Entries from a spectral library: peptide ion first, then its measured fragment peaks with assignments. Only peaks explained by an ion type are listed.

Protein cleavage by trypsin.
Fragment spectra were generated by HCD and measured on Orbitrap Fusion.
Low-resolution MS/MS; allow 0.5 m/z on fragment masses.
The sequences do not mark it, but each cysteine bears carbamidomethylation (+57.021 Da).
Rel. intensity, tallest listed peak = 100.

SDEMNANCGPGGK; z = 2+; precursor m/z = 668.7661
1005.4:35 y10 | 875.4:34 y9 isotope | 874.4:100 y9 | 761.4:21 y8 isotope |
760.4:87 y8 | 689.4:63 y7 | 560.1:45 b5-NH3 | 415.3:54 y5 |
358.2:40 y4 | 341.1:24 y4-NH3 | 332.1:91 b3 | 261.1:24 y3 |
203.0:66 b2
Conf.: 99%